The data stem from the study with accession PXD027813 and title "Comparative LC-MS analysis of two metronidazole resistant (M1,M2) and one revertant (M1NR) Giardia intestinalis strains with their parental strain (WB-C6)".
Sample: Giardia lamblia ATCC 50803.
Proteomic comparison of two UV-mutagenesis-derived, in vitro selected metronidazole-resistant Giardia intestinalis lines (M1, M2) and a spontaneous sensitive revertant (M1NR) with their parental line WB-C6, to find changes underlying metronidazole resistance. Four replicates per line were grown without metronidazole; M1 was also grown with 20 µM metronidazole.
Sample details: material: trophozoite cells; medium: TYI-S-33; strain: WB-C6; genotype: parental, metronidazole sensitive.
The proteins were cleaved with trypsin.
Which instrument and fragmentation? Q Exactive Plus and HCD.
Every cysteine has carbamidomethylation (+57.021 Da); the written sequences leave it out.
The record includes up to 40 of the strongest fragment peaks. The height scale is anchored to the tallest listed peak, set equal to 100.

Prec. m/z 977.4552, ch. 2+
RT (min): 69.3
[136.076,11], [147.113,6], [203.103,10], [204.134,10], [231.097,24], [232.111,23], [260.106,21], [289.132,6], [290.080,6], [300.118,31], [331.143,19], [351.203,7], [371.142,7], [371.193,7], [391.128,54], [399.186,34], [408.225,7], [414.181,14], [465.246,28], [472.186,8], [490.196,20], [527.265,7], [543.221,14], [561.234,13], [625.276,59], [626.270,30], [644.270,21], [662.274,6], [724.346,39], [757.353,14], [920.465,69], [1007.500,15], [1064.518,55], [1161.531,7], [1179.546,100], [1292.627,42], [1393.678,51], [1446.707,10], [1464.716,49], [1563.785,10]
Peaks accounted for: 147.113 y1 | 204.134 y2 | 351.203 y3 | 408.225 y4 | 465.246 y5 | 625.276 y6 | 724.346 y7 | 920.465 y9 | 1007.500 y10 | 1064.518 y11 | 1179.546 y12 | 1292.627 y13 | 1393.678 y14 | 1464.716 y15 | 1563.785 y16 | 231.097 b2 | 391.128 b3 | 490.196 b4 | 561.234 b5 | 1161.531 y12-H2O | 1446.707 y15-H2O | 472.186 b4-H2O | 543.221 b5-H2O | 644.270 b6-H2O | 757.353 b7-H2O | 203.103 a2 | 232.111 internal CV-CO | 260.106 internal CV | 290.080 internal EC | 331.143 internal CVA
Peptide call: TECVATIDGSPVVCGGFGK
Chance of being right: 0.99
Chemical formula: C82H132N22O29S2
Matched intensity: 84%